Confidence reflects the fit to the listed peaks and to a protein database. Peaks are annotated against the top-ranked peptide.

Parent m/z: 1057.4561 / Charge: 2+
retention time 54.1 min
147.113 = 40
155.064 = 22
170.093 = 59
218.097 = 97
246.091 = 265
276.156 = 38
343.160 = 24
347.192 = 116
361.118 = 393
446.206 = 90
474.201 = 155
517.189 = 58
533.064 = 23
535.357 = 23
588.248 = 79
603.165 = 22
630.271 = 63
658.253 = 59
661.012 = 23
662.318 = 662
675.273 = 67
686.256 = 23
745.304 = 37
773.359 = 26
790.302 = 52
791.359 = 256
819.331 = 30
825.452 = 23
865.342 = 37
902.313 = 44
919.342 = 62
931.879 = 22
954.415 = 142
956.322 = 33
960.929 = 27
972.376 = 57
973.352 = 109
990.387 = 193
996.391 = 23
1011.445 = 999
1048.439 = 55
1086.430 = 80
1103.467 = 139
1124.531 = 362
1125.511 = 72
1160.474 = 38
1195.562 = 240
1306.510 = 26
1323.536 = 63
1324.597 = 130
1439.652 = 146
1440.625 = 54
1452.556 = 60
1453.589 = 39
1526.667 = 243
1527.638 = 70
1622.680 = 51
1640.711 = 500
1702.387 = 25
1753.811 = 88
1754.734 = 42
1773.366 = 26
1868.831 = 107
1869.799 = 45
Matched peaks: 147.113 is y1; 218.097 is a2; 246.091 is b2; 276.156 is y2; 343.160 is int. DIN; 347.192 is y3; 361.118 is b3; 446.206 is a4; 474.201 is b4; 588.248 is b5; 658.253 is b6-NH3; 662.318 is y6; 675.273 is b6; 773.359 is y7-H2O; 790.302 is b7; 791.359 is y7; 902.313 is b8-NH3; 919.342 is b8; 954.415 is y8; 972.376 is b9-H2O; 973.352 is b9-NH3; 990.387 is b9; 1011.445 is y9; 1048.439 is precursor-H2O++; 1086.430 is b10-NH3; 1103.467 is b10; 1124.531 is y10; 1160.474 is b11; 1195.562 is y11; 1306.510 is b12-NH3; 1323.536 is b12; 1324.597 is y12; 1439.652 is y13; 1526.667 is y14; 1622.680 is y15-H2O; 1640.711 is y15; 1753.811 is y16; 1868.831 is y17
Proposed sequence: NMDINSDEAIGYEPSMAEK, very strong, 99%
Mods: none | Molecular formula: C87H136N22O35S2 | Calculated monoisotopic mass: 2112.8980 Da | Error: -0.2 ppm | Bonds covered: 15 of 18 | Protein: Pre-mRNA-splicing factor spp42 (spp42, O14187) | Location: 2268-2286 | Observed mass: 2112.898 Da | Residues the ladder does not order: N1-M2, P14-M16

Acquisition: Organism of origin: Schizosaccharomyces pombe. Recorded for this sample: strain: h- cwf28-TAP::KanMX4; genotype: Cwf28 C-terminally TAP-tagged; material: tandem affinity purification eluate from cells; treatment: bait: Cwf28-TAP; medium: YE + 5S, 32 °C; extract: tandem affinity purification, tryptic digest. Proteins were proteolysed with trypsin. Acquired on LTQ Orbitrap Elite with HCD.